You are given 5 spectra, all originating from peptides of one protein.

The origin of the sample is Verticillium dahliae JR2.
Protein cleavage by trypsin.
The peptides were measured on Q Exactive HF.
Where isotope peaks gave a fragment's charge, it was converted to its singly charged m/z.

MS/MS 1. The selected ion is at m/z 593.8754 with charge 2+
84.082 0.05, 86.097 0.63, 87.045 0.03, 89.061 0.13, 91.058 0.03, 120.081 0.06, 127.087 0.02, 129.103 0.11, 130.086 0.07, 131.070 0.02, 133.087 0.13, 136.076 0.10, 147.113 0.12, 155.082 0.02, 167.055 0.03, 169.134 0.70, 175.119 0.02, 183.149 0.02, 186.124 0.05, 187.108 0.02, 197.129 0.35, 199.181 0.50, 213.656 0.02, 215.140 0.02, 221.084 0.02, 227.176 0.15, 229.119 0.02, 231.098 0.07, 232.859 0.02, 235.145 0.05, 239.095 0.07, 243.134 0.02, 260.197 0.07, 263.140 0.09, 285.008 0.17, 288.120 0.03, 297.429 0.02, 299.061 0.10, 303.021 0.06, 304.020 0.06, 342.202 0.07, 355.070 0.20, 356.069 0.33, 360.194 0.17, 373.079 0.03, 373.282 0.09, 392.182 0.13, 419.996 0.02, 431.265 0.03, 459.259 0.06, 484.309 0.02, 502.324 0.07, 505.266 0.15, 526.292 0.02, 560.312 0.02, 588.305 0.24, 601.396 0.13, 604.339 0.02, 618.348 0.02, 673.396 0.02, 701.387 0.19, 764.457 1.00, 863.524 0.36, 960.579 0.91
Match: LLPVYVELLK [near certain]
Peak assignments: 84.082 = Imm-K-NH3 | 86.097 = Imm-L/I | 129.103 = y1-H2O | 130.086 = y1-NH3 | 136.076 = Imm-Y | 147.113 = y1 | 169.134 = internal PV-CO | 197.129 = internal PV | 199.181 = a2 | 215.140 = internal EL-CO | 227.176 = b2 | 229.119 = internal VE | 235.145 = internal VY-CO | 243.134 = internal EL | 260.197 = y2 | 263.140 = internal VY | 342.202 = internal VEL | 360.194 = internal PVY | 373.282 = y3 | 392.182 = internal YVE | 459.259 = internal PVYV | 484.309 = y4-H2O | 502.324 = y4 | 505.266 = internal YVEL | 588.305 = internal PVYVE | 601.396 = y5 | 701.387 = internal PVYVEL | 764.457 = y6 | 863.524 = y7 | 960.579 = y8

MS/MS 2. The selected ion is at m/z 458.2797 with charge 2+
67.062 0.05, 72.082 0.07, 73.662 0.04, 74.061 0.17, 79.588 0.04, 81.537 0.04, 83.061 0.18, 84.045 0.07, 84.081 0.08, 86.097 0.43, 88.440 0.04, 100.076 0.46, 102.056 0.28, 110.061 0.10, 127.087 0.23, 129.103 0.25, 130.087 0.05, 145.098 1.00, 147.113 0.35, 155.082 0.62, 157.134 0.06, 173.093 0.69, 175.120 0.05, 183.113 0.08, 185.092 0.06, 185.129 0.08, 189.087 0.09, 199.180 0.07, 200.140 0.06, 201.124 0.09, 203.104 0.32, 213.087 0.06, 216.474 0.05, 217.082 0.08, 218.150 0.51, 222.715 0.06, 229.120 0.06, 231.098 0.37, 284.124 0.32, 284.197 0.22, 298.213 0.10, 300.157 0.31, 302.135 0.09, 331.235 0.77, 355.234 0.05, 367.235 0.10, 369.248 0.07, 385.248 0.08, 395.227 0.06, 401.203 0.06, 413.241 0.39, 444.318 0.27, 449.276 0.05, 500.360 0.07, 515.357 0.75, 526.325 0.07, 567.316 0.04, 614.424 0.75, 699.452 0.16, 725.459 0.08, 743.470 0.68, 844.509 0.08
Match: ATEVAIIAK [near certain]
Peak assignments: 72.082 = Imm-V | 74.061 = Imm-T | 84.045 = Imm-E-H2O | 84.081 = Imm-K-NH3 | 86.097 = Imm-L/I | 102.056 = Imm-E | 129.103 = y1-H2O | 130.087 = y1-NH3 | 145.098 = a2 | 147.113 = y1 | 155.082 = b2-H2O | 157.134 = internal AI-CO | 173.093 = b2 | 185.129 = internal AI | 200.140 = y2-H2O | 201.124 = y2-NH3 | 203.104 = internal TE-CO | 213.087 = internal TE-H2O | 218.150 = y2 | 229.120 = internal EV | 231.098 = internal TE | 284.124 = b3-H2O | 284.197 = internal VAI | 298.213 = internal AII | 300.157 = internal EVA | 302.135 = b3 | 331.235 = y3 | 369.248 = internal AIIA | 401.203 = b4 | 413.241 = internal EVAI | 444.318 = y4 | 449.276 = prec-H2O^2 | 515.357 = y5 | 567.316 = b6-H2O | 614.424 = y6 | 725.459 = y7-H2O | 743.470 = y7 | 844.509 = y8

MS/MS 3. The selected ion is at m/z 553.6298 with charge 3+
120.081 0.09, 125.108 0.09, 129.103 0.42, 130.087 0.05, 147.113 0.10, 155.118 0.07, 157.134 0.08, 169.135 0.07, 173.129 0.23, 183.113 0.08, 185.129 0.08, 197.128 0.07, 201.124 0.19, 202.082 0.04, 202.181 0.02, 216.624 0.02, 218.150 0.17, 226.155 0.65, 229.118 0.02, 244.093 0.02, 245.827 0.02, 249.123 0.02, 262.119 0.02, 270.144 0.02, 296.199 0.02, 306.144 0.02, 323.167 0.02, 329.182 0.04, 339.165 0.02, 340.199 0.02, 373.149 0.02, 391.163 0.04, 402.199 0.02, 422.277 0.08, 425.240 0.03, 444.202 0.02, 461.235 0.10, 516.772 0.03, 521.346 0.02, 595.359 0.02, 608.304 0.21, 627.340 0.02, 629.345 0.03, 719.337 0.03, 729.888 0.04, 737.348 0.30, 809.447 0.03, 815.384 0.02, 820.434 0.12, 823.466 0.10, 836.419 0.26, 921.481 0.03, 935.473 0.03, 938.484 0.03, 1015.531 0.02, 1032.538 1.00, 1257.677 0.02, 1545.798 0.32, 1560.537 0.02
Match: LSSNPKPVVEFNEAK [near certain]
Peak assignments: 120.081 = Imm-F | 129.103 = y1-H2O | 130.087 = y1-NH3 | 147.113 = y1 | 169.135 = internal PV-CO | 173.129 = a2 | 183.113 = b2-H2O | 197.128 = internal PV | 201.124 = b2 | 202.082 = internal SN | 218.150 = y2 | 226.155 = internal PK | 229.118 = internal VE | 244.093 = internal NE | 262.119 = internal FN | 270.144 = b3-H2O | 296.199 = internal PVV | 329.182 = y3-H2O | 340.199 = internal NPK | 373.149 = internal EFN-H2O | 391.163 = internal EFN | 402.199 = b4 | 422.277 = internal PKPV | 425.240 = internal PVVE | 461.235 = y4 | 516.772 = y9^2 | 521.346 = internal PKPVV | 608.304 = y5 | 627.340 = b6 | 629.345 = y11^2 | 719.337 = y6-H2O | 729.888 = y13^2 | 737.348 = y6 | 823.466 = b8 | 836.419 = y7 | 935.473 = y8 | 1032.538 = y9 | 1257.677 = y11 | 1545.798 = y14

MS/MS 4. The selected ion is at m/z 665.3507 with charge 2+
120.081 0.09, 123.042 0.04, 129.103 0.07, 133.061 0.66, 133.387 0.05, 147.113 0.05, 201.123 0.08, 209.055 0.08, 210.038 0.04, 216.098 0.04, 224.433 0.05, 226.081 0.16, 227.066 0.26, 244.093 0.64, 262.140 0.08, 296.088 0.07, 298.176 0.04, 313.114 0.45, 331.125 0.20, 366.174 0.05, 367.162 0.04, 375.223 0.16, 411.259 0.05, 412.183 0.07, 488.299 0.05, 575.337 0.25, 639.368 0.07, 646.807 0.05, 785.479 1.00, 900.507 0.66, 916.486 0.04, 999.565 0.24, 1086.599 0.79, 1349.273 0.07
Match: DQSVDPISLLDK [near certain]
Peak assignments: 129.103 = y1-H2O | 147.113 = y1 | 201.123 = internal IS | 216.098 = a2 | 226.081 = b2-H2O | 227.066 = b2-NH3 | 244.093 = b2 | 262.140 = y2 | 298.176 = internal PIS | 313.114 = b3-H2O | 331.125 = b3 | 375.223 = y3 | 411.259 = internal PISL | 412.183 = b4-H2O | 488.299 = y4 | 575.337 = y5 | 639.368 = internal PISLLD | 785.479 = y7 | 900.507 = y8 | 999.565 = y9 | 1086.599 = y10

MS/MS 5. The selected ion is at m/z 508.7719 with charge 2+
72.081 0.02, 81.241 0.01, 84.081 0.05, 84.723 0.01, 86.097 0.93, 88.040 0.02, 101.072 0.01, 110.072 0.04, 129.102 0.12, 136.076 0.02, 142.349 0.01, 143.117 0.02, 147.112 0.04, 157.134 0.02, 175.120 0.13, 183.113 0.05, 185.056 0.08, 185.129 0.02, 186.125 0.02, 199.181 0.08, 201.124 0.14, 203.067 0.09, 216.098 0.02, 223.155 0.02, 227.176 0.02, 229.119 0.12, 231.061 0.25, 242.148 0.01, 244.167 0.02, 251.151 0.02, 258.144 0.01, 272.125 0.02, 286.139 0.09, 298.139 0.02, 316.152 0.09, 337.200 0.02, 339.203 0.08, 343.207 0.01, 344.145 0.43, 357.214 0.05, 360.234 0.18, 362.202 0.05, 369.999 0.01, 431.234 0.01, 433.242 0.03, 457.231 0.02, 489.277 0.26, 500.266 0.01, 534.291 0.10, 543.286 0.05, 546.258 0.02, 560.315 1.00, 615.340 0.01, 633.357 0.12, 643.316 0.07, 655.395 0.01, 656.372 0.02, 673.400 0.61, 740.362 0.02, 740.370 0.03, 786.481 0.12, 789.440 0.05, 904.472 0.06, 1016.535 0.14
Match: DDLLAEGKR [near certain]
Peak assignments: 84.081 = Imm-K-NH3 | 86.097 = Imm-L/I | 88.040 = a1 | 157.134 = internal LA-CO | 175.120 = y1 | 185.129 = internal LA | 186.125 = internal GK | 199.181 = internal LL-CO | 201.124 = internal DL-CO | 203.067 = a2 | 227.176 = internal LL | 229.119 = internal DL | 231.061 = b2 | 316.152 = a3 | 337.200 = y6^2 | 343.207 = y3-NH3 | 344.145 = b3 | 360.234 = y3 | 457.231 = b4 | 489.277 = y4 | 543.286 = y5-NH3 | 560.315 = y5 | 655.395 = y6-H2O | 656.372 = y6-NH3 | 673.400 = y6 | 786.481 = y7 | 1016.535 = prec

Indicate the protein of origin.
5-methyltetrahydropteroyltriglutamate--homocysteine S-methyltransferase (BJF96_g7492, A0A2J8FR33).

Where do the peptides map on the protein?
DDLLAEGKR (33-41), LSSNPKPVVEFNEAK (136-150), DQSVDPISLLDK (175-186), LLPVYVELLK (187-196), ATEVAIIAK (359-367).

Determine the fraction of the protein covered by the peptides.
Coverage: 55 of 770 residues, 7%.